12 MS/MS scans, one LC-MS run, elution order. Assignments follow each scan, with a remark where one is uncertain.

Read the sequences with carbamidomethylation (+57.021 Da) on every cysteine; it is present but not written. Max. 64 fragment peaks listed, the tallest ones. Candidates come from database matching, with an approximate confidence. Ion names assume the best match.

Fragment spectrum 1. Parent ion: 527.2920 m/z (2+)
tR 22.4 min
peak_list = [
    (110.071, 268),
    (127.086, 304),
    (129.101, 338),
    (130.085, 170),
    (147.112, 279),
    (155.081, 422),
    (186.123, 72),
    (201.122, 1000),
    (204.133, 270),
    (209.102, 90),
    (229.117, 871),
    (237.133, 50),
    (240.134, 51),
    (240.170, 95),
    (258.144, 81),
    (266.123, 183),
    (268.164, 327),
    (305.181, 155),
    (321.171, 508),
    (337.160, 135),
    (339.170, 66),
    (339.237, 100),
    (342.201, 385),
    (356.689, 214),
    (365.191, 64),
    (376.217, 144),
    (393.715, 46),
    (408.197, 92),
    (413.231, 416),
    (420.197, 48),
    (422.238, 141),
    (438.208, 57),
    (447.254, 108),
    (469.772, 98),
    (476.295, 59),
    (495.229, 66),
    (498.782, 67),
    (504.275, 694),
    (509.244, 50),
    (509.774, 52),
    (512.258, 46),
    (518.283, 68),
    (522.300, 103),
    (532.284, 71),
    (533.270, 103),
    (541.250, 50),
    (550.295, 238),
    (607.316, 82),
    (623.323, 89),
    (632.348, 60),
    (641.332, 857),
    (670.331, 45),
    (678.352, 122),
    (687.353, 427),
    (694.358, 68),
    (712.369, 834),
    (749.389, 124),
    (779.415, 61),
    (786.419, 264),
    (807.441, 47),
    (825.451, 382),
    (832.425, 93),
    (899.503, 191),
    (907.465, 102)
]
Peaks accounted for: y1 at 147.11 | y3 at 422.24 | y4 at 550.30 | y5 at 687.35 | y6 at 786.42 | y6²⁺ at 393.72 | y7 at 899.50 | y8²⁺ at 498.78 | b2 at 155.08 | b3 at 268.16 | b6 at 632.35 | b7 at 779.42 | b8 at 907.47 | y1-H2O at 129.10 | y1-NH3 at 130.09 | y2-NH3 at 258.14 | y4-H2O at 532.28 | y4-NH3 at 533.27 | y5-NH3 at 670.33 | a2 at 127.09 | a3 at 240.17 | precursor-H2O²⁺ at 518.28 | int(VHQ) at 365.19 | int(VHQF) at 512.26 | int(HQFQ) at 541.25 | imm H at 110.07
Proposed peptide: GPLVHQFQK, 99%
Mods: none; Molecular formula: C49H76N14O12

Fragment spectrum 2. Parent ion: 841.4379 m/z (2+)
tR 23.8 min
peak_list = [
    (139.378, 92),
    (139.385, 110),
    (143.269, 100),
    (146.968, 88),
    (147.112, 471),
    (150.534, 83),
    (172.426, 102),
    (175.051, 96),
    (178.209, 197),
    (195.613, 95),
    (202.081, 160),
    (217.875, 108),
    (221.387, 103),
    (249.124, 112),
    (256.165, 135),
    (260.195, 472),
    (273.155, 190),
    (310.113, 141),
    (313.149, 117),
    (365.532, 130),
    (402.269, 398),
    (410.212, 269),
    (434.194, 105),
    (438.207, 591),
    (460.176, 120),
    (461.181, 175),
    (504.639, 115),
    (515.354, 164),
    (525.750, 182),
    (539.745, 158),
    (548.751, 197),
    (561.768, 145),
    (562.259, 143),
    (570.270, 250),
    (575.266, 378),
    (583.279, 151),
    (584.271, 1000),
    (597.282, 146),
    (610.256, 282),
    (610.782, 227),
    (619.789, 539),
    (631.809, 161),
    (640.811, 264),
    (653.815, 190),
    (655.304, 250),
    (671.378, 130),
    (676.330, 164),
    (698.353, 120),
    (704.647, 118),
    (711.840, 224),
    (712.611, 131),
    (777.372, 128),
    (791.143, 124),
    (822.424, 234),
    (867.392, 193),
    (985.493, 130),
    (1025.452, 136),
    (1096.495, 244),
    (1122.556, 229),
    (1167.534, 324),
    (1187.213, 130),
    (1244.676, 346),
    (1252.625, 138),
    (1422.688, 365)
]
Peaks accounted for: y1 at 147.11 | y2 at 260.20 | y4 at 402.27 | y5 at 515.35 | y13 at 1244.68 | b3 at 202.08 | b5 at 438.21 | b7 at 610.26 | b11 at 1025.45 | b12 at 1096.50 | b12²⁺ at 548.75 | b13 at 1167.53 | b13²⁺ at 584.27 | b14²⁺ at 640.81 | b15²⁺ at 676.33 | b16 at 1422.69 | b12-H2O²⁺ at 539.75 | b13-H2O²⁺ at 575.27 | b14-H2O²⁺ at 631.81 | a5 at 410.21 | int(AAI) at 256.17 | int(HGN[+0.9840]) at 310.11
Proposed peptide: SGGVHGN[+0.9840]KGTEAAIAAIK, 98%
Mods: deamidation on N7; Molecular formula: C71H120N22O25

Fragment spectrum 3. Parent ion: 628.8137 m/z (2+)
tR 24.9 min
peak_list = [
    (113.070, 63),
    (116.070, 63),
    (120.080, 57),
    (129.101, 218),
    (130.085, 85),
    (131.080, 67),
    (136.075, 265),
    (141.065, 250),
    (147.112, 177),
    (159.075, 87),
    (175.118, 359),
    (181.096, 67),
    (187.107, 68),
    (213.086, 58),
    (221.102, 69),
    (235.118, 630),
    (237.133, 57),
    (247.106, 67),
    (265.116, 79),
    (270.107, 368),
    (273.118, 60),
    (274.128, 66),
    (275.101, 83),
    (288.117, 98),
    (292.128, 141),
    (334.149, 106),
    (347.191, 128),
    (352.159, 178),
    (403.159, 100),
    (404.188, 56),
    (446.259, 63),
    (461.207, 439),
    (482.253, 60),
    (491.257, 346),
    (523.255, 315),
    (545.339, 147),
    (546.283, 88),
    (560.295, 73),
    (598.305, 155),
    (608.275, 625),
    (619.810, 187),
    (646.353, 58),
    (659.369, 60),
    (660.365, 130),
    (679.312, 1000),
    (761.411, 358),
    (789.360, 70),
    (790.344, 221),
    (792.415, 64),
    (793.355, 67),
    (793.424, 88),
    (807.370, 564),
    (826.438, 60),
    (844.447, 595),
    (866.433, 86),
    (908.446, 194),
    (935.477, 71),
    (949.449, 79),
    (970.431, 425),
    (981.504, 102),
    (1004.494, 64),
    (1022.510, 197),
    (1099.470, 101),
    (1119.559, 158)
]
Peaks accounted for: y1 at 147.11 | y3 at 347.19 | y4 at 446.26 | y5 at 560.30 | y6 at 659.37 | y8 at 935.48 | y9 at 1022.51 | y10 at 1119.56 | b2 at 235.12 | y1-H2O at 129.10 | y1-NH3 at 130.09 | y9-H2O at 1004.49 | b6-H2O at 679.31 | b7-H2O at 793.36 | b9-H2O at 949.45 | precursor-H2O²⁺ at 619.81 | imm F at 120.08
Proposed peptide: HPSEFVNVGE[+14.0157]K, 90%
Mods: methylation on E10; Molecular formula: C56H85N15O18

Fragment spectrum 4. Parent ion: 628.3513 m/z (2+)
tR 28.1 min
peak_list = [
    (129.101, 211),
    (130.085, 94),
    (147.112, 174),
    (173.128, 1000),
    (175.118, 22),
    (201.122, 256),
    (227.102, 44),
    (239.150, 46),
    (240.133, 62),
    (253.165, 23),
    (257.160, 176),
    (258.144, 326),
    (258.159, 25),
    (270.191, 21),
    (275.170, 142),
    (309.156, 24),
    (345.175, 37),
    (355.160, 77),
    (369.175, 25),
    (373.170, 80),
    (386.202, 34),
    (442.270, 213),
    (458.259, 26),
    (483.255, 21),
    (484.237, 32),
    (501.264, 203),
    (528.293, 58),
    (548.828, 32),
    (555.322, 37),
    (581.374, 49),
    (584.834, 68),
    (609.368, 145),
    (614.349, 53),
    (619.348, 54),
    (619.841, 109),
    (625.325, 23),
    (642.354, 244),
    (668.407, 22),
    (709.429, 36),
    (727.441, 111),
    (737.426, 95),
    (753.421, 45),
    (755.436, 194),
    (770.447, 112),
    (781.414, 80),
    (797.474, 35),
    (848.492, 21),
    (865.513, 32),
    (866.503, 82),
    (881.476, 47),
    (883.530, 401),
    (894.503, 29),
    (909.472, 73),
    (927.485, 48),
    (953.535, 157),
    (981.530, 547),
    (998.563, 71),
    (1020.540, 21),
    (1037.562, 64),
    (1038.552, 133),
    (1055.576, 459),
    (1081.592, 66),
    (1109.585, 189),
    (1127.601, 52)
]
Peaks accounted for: y1 at 147.11 | y2 at 275.17 | y4 at 501.26 | y5 at 614.35 | y6 at 770.45 | y7 at 883.53 | y7²⁺ at 442.27 | y8 at 998.56 | y9 at 1055.58 | y9²⁺ at 528.29 | y10²⁺ at 584.83 | b2 at 201.12 | b3 at 258.14 | b4 at 373.17 | b6 at 642.35 | b7 at 755.44 | b9 at 981.53 | b10 at 1109.59 | y1-H2O at 129.10 | y1-NH3 at 130.09 | y2-H2O at 257.16 | y3-H2O at 386.20 | y4-H2O at 483.26 | y4-NH3 at 484.24 | y6-NH3 at 753.42 | y7-H2O at 865.51 | y7-NH3 at 866.50 | y9-H2O at 1037.56 | y9-NH3 at 1038.55 | b3-H2O at 240.13 | b4-H2O at 355.16 | b6-NH3 at 625.33 | b7-H2O at 737.43 | a2 at 173.13 | a4 at 345.18 | a7 at 727.44 | a9 at 953.54 | a10 at 1081.59 | precursor-H2O²⁺ at 619.35 | precursor-NH3²⁺ at 619.84 | int(PE) at 227.10 | int(IR) at 270.19
Proposed peptide: SLGDIRIPEQK, 99%
Mods: none; Molecular formula: C54H94N16O18

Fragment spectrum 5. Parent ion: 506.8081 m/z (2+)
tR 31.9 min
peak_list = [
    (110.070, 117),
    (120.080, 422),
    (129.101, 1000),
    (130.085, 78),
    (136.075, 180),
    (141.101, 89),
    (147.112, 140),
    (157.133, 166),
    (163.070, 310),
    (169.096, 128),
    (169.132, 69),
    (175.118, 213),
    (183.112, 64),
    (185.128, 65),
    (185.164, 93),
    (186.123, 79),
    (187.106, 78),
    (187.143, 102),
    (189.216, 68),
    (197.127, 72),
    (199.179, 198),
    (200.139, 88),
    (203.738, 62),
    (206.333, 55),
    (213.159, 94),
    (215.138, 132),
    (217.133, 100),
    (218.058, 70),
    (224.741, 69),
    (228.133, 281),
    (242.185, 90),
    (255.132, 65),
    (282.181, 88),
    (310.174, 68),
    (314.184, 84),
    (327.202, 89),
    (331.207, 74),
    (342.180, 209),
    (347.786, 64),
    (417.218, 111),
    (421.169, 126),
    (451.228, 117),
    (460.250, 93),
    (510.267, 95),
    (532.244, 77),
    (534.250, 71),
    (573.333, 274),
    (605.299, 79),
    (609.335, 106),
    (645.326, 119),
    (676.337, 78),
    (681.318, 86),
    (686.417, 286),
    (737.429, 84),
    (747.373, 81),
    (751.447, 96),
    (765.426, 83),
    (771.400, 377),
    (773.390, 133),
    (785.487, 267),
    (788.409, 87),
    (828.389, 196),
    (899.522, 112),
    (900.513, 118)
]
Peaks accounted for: y2 at 331.21 | y3 at 460.25 | y4 at 573.33 | y5 at 686.42 | y6 at 785.49 | y7 at 899.52 | b2 at 228.13 | b3 at 327.20 | y1-NH3 at 186.12 | y2-NH3 at 314.18 | b3-NH3 at 310.17 | a2 at 200.14
Proposed peptide: LNVLLEQR[+28.0313], 70%

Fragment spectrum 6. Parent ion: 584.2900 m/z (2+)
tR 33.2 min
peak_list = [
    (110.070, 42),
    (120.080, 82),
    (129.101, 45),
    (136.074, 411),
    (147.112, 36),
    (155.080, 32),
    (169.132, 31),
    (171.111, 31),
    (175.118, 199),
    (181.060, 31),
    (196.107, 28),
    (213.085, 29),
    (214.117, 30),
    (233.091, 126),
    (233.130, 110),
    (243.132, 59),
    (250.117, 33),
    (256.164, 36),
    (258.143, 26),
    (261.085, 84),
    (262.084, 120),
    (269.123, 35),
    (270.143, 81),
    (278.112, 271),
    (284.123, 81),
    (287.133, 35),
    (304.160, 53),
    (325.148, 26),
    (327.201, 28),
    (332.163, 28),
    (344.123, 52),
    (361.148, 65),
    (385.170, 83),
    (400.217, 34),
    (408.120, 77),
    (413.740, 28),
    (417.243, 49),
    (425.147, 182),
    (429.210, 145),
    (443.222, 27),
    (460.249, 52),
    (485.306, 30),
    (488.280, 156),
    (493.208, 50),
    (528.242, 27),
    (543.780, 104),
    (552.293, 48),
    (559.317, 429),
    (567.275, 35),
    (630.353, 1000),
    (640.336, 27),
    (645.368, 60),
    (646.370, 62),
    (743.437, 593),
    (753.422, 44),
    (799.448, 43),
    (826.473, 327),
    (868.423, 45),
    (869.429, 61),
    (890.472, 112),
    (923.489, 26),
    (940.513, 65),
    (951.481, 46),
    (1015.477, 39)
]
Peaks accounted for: y1 at 175.12 | y2 at 304.16 | y3 at 417.24 | y4 at 488.28 | y5 at 559.32 | y6 at 630.35 | y7 at 743.44 | y8 at 890.47 | b2 at 278.11 | b3 at 425.15 | y2-NH3 at 287.13 | y3-NH3 at 400.22 | y8-CH4SO at 826.47 | y9-CH4SO at 940.51 | b2-NH3 at 261.09 | b3-CH4SO at 361.15 | b3-NH3 at 408.12 | a2 at 250.12 | precursor-CH4SO²⁺ at 552.29 | int(AAA) at 214.12 | int(LE) at 243.13 | int(IAA) at 256.16 | int(NM[+15.9949]) at 262.08 | int(IAAA) at 327.20 | int(M[+15.9949]IA) at 332.16 | imm Y at 136.07
Proposed peptide: YNM[+15.9949]IAAALER, 99%
Mods: oxidation on M3; Molecular formula: C50H82N14O16S

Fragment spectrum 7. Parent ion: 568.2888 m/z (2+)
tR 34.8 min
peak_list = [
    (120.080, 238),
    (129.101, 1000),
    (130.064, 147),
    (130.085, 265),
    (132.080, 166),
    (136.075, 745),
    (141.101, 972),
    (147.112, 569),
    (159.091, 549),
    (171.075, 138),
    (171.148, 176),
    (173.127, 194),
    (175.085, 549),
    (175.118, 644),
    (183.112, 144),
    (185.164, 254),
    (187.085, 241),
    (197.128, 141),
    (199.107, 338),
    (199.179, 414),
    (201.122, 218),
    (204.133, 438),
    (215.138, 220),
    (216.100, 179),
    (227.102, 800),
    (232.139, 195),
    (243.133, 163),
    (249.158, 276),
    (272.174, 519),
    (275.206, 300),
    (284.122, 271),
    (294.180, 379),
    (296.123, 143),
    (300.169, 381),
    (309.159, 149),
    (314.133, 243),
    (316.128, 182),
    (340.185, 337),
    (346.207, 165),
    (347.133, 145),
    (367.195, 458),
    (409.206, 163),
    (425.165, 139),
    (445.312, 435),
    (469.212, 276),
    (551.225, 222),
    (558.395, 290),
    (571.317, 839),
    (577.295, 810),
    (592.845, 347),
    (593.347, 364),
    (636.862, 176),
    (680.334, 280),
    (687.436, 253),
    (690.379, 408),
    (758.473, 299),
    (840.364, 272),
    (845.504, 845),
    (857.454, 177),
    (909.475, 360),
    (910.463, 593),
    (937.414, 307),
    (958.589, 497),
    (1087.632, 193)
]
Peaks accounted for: y1 at 147.11 | y2 at 294.18 | y3 at 409.21 | y5 at 577.30 | y6 at 690.38 | b3 at 347.13 | y1-H2O at 129.10 | y1-NH3 at 130.09 | imm F at 120.08 | imm W at 159.09
Proposed peptide: GSW[+15.9949]VIPADFK, 75%

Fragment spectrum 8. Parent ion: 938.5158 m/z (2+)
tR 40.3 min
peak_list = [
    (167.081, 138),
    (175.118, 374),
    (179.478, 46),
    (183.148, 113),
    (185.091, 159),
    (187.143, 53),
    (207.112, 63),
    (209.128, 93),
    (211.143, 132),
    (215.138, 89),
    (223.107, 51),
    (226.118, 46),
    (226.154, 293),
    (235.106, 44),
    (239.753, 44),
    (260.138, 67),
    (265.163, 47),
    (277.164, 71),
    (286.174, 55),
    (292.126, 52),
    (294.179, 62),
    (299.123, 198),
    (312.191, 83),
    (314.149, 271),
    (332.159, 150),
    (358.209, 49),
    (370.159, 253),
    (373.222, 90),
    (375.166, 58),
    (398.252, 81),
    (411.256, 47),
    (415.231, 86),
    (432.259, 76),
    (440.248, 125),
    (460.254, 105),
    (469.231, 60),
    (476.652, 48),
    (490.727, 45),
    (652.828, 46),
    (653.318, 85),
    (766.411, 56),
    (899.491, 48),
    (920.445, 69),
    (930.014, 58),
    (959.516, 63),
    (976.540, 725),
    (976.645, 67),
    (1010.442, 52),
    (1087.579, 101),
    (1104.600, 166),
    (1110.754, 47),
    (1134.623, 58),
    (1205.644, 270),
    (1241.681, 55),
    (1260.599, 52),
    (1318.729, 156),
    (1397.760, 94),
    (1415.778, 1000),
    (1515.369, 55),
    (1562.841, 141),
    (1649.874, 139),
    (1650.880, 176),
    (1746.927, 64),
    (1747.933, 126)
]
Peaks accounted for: y1 at 175.12 | y5 at 653.32 | y6 at 766.41 | y8 at 976.54 | y9 at 1104.60 | y10 at 1205.64 | y11 at 1318.73 | y12 at 1415.78 | y13 at 1562.84 | y14 at 1649.87 | y15 at 1746.93 | b2 at 226.15 | b4 at 460.25 | b8 at 899.49 | y8-NH3 at 959.52 | y9-NH3 at 1087.58 | y12-H2O at 1397.76 | b2-NH3 at 209.13 | a4 at 432.26 | int(PS-H2O) at 167.08 | int(PL-CO) at 183.15 | int(PS) at 185.09 | int(LT-CO) at 187.14 | int(SF-CO) at 207.11 | int(PL) at 211.14 | int(LT) at 215.14 | int(QP) at 226.12 | int(SF) at 235.11 | int(PLT-H2O) at 294.18 | int(PLT) at 312.19 | int(PSF-H2O) at 314.15 | int(PSF) at 332.16 | int(FPL) at 358.21 | int(PLLS) at 411.26 | int(PLTQ) at 440.25 | y14 M+1 at 1650.88 | y15 M+1 at 1747.93
Proposed peptide: KPSFPLTQPLLSYLDR isolated at M+1, 99%
Mods: none; Molecular formula: C88H139N21O24

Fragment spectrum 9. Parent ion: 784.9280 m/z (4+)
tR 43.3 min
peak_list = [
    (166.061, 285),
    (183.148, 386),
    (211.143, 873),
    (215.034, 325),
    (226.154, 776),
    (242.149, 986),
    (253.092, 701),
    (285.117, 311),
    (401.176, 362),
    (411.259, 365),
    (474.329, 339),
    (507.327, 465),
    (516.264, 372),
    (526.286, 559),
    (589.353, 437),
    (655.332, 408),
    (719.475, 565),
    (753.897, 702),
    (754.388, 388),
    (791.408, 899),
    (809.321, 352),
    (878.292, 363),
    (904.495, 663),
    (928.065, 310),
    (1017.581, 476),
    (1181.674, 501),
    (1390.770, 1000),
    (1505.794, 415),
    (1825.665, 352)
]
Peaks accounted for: y4 at 474.33 | y5 at 589.35 | y7 at 791.41 | y8 at 904.50 | y9 at 1017.58 | y12 at 1390.77 | y13 at 1505.79 | b2 at 242.15 | int(PKPLA) at 507.33
Proposed peptide: IQAFMANPKPLAIVHDPLYIISN[+0.9840]DLLTK, 90%
Mods: deamidation on N23; Molecular formula: C146H234N34O40S

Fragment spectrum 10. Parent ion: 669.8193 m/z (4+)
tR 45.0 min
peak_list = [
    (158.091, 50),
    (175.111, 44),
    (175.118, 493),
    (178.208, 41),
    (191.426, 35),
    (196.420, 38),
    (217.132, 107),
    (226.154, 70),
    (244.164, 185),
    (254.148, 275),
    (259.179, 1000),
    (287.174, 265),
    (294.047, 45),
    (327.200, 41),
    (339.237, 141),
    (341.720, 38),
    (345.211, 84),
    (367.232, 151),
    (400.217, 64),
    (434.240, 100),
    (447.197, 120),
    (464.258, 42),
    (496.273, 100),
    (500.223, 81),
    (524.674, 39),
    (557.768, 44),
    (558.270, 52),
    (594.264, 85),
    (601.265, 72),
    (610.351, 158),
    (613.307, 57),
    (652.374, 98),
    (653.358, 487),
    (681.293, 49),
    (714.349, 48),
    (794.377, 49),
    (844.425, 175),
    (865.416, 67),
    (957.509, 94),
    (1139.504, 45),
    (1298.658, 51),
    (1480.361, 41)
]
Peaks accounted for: y2 at 244.16 | y3 at 345.21 | y7 at 844.43 | y8 at 957.51 | b2 at 287.17 | b3 at 434.24 | b9²⁺ at 557.77 | b11 at 1298.66 | y2-H2O at 226.15 | y3-H2O at 327.20 | y4-H2O at 464.26 | y11-NH3²⁺ at 681.29 | a2 at 259.18 | int(PPHD) at 447.20 | int(TNFH) at 500.22 | int(PPHDF) at 594.26 | b9²⁺ M+1 at 558.27
Proposed peptide: [+26.0157]-FIFPPHDFSIANCM[+15.9949]ITNFHTPK, 35%

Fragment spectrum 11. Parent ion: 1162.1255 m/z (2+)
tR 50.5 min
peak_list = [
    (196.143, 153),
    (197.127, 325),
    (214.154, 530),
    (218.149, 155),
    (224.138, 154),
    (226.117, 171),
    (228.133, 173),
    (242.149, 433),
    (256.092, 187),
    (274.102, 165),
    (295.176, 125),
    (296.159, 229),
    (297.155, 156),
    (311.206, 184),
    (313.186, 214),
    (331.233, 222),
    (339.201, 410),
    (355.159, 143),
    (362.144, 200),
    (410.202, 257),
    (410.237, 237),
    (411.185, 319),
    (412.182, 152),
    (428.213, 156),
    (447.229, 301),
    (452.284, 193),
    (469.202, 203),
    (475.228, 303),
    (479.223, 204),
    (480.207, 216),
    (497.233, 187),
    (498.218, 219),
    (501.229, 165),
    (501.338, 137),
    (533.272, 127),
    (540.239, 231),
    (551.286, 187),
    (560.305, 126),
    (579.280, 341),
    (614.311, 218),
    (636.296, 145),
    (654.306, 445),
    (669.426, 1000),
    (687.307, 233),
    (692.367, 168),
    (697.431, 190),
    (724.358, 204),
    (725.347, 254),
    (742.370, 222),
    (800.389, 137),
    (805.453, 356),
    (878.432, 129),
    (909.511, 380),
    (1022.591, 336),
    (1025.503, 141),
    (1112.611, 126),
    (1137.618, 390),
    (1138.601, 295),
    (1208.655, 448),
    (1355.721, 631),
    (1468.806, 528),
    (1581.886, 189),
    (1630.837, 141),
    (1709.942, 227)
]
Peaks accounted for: y2 at 218.15 | y3 at 331.23 | y5 at 501.34 | y7 at 669.43 | y9 at 909.51 | y10 at 1022.59 | y11 at 1137.62 | y12 at 1208.66 | y13 at 1355.72 | y14 at 1468.81 | y15 at 1581.89 | y17 at 1709.94 | b2 at 242.15 | b3 at 313.19 | b4 at 428.21 | b6 at 614.31 | b8 at 742.37 | y8-NH3 at 805.45 | y11-H2O²⁺ at 560.31 | b2-H2O at 224.14 | b3-H2O at 295.18 | b3-NH3 at 296.16 | b4-H2O at 410.20 | b4-NH3 at 411.19 | b5-H2O at 497.23 | b5-NH3 at 498.22 | b7-NH3 at 654.31 | b8-H2O at 724.36 | b8-NH3 at 725.35 | a2 at 214.15 | int(PAG) at 226.12 | int(VGA) at 228.13 | int(ADS-H2O) at 256.09 | int(ADS) at 274.10 | int(PAGL) at 339.20 | int(PAGLI) at 452.28 | int(DISH[+15.9949]) at 469.20
Proposed peptide: QIADSVGAILFADISH[+15.9949]PAGLIAK, 75%

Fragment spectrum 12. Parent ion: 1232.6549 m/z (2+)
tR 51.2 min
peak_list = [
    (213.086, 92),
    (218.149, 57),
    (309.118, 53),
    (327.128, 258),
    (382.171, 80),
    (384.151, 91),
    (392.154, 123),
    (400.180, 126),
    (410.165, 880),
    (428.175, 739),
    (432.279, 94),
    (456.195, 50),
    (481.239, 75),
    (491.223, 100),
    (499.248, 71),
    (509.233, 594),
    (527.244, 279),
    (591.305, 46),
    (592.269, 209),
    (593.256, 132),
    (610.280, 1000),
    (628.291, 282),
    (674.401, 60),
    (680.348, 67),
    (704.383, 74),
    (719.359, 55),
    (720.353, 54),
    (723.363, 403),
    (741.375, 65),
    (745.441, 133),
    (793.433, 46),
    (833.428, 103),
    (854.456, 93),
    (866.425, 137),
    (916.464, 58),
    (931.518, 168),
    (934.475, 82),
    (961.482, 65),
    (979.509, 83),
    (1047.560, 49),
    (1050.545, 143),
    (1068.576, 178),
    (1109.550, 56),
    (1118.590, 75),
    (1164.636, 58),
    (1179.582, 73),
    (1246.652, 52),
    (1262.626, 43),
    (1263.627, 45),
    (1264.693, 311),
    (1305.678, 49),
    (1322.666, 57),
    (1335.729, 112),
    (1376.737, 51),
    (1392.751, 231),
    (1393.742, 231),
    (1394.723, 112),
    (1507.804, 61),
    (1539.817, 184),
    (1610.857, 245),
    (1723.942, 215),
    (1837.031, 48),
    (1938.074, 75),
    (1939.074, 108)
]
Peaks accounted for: y2 at 218.15 | y4 at 432.28 | y6 at 674.40 | y7 at 745.44 | y8 at 931.52 | y9 at 1068.58 | y11 at 1264.69 | y12 at 1335.73 | y13 at 1392.75 | y14 at 1539.82 | y15 at 1610.86 | y16 at 1723.94 | y17 at 1837.03 | y18 at 1938.07 | b2 at 213.09 | b3 at 327.13 | b4 at 428.18 | b5 at 527.24 | b6 at 628.29 | b7 at 741.38 | b8 at 854.46 | b3-H2O at 309.12 | b4-H2O at 410.17 | b5-H2O at 509.23 | b6-H2O at 610.28 | b7-H2O at 723.36 | a4 at 400.18 | a5 at 499.25 | int(PVHWA) at 591.31 | int(PVHWAL) at 704.38 | y13 M+1 at 1393.74 | y18 M+1 at 1939.07
Proposed peptide: [+26.0157]-EGNTVTIIAFGAPVHWALETLAK, 90%
Mods: an acetaldehyde adduct on the N-terminus

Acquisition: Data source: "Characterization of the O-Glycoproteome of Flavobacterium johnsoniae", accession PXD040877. This one is from Flavobacterium johnsoniae UW101. Cells fractionated into membrane, soluble and culture fluid; SDS-PAGE, 12 gel bands excised, in-gel trypsin digestion; label-free LC-MS/MS on Orbitrap Fusion Lumos. Protease: trypsin. The mass spectrometer used for acquisition was Orbitrap Fusion Lumos.